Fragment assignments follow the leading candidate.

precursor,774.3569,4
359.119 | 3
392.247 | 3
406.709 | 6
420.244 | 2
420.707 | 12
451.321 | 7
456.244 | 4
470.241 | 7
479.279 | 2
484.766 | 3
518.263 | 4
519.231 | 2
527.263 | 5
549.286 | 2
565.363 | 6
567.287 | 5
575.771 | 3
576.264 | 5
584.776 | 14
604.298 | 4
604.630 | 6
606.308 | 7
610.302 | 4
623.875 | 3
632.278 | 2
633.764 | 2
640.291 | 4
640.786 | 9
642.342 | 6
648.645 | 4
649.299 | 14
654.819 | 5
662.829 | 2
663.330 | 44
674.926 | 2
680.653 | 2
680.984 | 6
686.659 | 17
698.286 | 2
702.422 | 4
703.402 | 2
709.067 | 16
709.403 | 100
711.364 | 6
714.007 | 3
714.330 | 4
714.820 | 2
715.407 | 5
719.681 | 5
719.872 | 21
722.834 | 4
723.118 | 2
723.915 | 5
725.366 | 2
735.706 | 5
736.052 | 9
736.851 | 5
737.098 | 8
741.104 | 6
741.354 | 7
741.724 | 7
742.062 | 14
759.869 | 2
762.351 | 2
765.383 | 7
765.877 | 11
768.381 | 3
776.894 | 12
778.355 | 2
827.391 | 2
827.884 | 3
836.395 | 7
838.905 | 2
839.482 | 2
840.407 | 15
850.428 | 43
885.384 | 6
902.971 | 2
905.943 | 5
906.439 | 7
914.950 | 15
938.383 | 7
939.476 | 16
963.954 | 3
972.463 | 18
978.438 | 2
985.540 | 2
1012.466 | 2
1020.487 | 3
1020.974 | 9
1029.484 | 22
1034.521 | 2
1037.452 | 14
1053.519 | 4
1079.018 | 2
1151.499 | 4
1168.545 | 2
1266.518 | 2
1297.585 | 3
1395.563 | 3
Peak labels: 451.321 y1 +K(tmtpro) | 565.363 y2 +N | 702.422 y3 +H | 839.482 y4 +H | 420.244 y4^2 | 484.766 y5^2 +E | 549.286 y6^2 +E | 606.308 y7^2 +N | 663.330 y8^2 +N | 719.872 y9^2 +I | 776.894 y10^2 +N | 518.263 y10^3 | 850.428 y11^2 +F | 567.287 y11^3 | 914.950 y12^2 +E | 610.302 y12^3 | 972.463 y13^2 +D | 648.645 y13^3 | 1029.484 y14^2 +N | 686.659 y14^3 | 1079.018 y15^2 +V | 719.681 y15^3 | 392.247 b1 +(tmtpro)-S | 479.279 b2 +S | 642.342 b3 +Y | 938.383 b5 +S(ph)E | 1037.452 b6 +V | 1151.499 b7 +N | 1266.518 b8 +D | 1395.563 b9 +E | 654.819 y8-NH3^2 | 768.381 y10-NH3^2 | 905.943 y12-H2O^2 | 906.439 y12-NH3^2 | 963.954 y13-NH3^2 | 1020.487 y14-H2O^2 | 1020.974 y14-NH3^2 | 711.364 b4-H3PO4 | 840.407 b5-H3PO4 | 939.476 b6-H3PO4 | 1053.519 b7-H3PO4 | 1168.545 b8-H3PO4 | 1297.585 b9-H3PO4 | 359.119 int(NDE)
Candidate: (tmtpro)-SSYS(ph)EVNDEFNINNEEHHNK(tmtpro)
Conf.: 98%
Mods: a TMTpro tag on the N-terminus, phosphorylation on S4 and a TMTpro tag on K20
Elemental formula: C116[13C]14H195N32[15N]4O49P
Calculated monoisotopic mass: 3093.3962 Da
Matched intensity: 50%
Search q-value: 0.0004
Source protein: Rhoptry protein (PF3D7_1466900, Q8IKG8)
Organism: Plasmodium falciparum
Order not shown by the fragments: S4-E5

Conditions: organism=Plasmodium falciparum 3D7. Sample details: strain: 3D7; material: schizonts; treatment: compound 2 for 2 h then washout for 15 min; extract: phosphopeptides (SMOAC TiO2 and Fe-NTA), high pH reversed-phase fraction; tmt mix: PKG-GFP control, pkg T695A and pkg T695E lines (rapamycin treated), 3 biological x 2 technical replicates; fraction: 4. For digestion, trypsin was used. Spectra from Orbitrap Eclipse, fragmentation method CID.